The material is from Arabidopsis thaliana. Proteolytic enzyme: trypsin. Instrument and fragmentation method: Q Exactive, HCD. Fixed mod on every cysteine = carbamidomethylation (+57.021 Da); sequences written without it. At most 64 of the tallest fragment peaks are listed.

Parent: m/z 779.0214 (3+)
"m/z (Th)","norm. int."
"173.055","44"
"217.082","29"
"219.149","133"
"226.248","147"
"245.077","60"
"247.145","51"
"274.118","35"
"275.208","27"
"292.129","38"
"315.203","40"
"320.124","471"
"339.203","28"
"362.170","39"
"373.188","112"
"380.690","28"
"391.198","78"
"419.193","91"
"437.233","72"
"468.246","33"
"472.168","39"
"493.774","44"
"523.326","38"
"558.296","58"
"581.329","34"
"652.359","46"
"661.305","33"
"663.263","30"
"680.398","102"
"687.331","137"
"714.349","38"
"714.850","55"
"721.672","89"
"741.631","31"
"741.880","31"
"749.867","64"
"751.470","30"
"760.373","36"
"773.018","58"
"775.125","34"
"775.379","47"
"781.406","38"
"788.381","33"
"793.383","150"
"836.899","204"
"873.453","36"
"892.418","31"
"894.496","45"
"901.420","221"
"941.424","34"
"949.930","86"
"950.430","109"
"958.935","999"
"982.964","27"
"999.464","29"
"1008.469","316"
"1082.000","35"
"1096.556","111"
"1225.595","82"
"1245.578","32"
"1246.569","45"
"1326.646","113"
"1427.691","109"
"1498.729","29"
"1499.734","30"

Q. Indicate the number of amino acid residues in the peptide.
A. Number of residues: 21.

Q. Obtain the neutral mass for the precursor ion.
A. The calculation (m/z − 1.00728) × 3 returns 2334.042 Da.

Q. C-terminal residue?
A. Lysine, symbol K.

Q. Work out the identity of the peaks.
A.
  173.055 b2
  217.082 internal ES
  219.149 internal FV-CO
  245.077 internal DE
  247.145 internal FV
  275.208 y2
  292.129 a3
  320.124 b3
  362.170 internal DFV
  391.198 a4
  419.193 b4
  523.326 y4
  663.263 b6
  714.349 y12++
  714.850 y12++ iso1
  721.672 y19+++
  749.867 y13++
  773.018 p-H2O+++
  781.406 y6
  793.383 y14++
  836.899 y15++
  892.418 y16-H2O++
  894.496 y7
  901.420 y16++
  949.930 y17-H2O++
  950.430 y17-H2O++ iso1
  958.935 y17++
  999.464 y18-H2O++
  1008.469 y18++
  1082.000 y19++
  1096.556 y9
  1225.595 y10
  1326.646 y11
  1427.691 y12
  1498.729 y13
  1499.734 y13 iso1

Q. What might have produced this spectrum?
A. GDFVDESSATTESDLEETFKK
Probability correct: 0.99